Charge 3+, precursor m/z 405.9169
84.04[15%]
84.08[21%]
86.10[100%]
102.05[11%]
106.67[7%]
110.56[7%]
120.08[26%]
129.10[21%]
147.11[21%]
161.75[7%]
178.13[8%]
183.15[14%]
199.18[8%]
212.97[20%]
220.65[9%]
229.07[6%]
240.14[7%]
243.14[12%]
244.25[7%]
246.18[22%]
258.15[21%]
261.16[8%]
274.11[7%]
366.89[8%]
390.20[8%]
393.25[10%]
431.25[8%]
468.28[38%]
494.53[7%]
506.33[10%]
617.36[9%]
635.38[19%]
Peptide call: KEPIIELFVK [99%]
Chemical formula: C59H98N12O15 | Theoretical neutral mass: 1214.7275 Da | Precursor error: +1.2 ppm | Bond coverage: 7 of 9 | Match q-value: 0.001 | From protein: Chloride intracellular channel protein 4 (CLIC4, Q9XSA7) | Species: Bos taurus | Observed mass: 1214.729 Da | Peptide ends: one end was not made by the enzyme | Order taken from the database: K1-E2, P3-I4
Marked peaks: 84.04: imm. E-H2O | 84.08: imm. K-NH3 | 86.10: imm. L/I | 102.05: imm. E | 120.08: imm. F | 129.10: y1-H2O | 147.11: y1 | 240.14: b2-H2O | 243.14: int(IE) | 246.18: y2 | 258.15: b2 | 261.16: int(LF) | 393.25: y3 | 468.28: b4 | 506.33: y4 | 617.36: y5-H2O | 635.38: y5

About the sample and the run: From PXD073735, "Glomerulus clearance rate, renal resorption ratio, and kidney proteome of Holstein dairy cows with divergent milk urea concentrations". The material is from Bos taurus. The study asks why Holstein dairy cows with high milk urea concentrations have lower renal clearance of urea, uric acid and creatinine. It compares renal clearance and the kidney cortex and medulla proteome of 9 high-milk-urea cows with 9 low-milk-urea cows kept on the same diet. Sample conditions: strain: German Holstein; material: kidney cortex and medulla; medium: total mixed ration, 15% crude protein. The proteins had been digested by trypsin. The measurements were made on Q Exactive HF.